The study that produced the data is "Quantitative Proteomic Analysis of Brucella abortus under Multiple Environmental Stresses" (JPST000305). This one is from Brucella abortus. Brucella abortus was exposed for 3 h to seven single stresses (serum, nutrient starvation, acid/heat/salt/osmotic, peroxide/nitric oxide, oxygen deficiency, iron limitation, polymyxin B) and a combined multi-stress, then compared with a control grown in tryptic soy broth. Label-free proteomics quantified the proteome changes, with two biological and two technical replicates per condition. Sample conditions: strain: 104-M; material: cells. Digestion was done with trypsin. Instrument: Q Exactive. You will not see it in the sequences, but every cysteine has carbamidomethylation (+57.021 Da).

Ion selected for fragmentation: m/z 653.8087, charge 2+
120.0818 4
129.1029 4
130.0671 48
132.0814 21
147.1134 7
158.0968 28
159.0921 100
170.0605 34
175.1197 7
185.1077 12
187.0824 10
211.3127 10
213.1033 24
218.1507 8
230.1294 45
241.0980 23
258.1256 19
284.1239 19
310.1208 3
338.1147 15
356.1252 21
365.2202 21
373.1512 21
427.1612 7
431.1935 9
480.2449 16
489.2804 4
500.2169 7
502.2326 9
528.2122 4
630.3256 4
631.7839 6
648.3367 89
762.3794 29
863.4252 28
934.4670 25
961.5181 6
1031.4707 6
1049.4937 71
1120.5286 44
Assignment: WADATNPADFAK (very strong)
Molecular formula: C59H83N15O19 | Monoisotopic mass: 1305.5990 Da | Mass error: +3.0 ppm | Intensity explained: 66% | Protein match: O-succinylhomoserine sulfhydrylase (BruAb1_0807, Q57DV9) | Neutral mass: 1305.603 Da
Fragment matches: 120.0818 = F immonium | 129.1029 = y1-H2O | 147.1134 = y1 | 159.0921 = W immonium | 218.1507 = y2 | 230.1294 = a2 | 258.1256 = b2 | 284.1239 = int. PAD | 365.2202 = y3 | 373.1512 = b3 | 431.1935 = int. PADF | 480.2449 = y4 | 502.2326 = int. PADFA | 630.3256 = y6-H2O | 648.3367 = y6 | 762.3794 = y7 | 863.4252 = y8 | 934.4670 = y9 | 1049.4937 = y10 | 1120.5286 = y11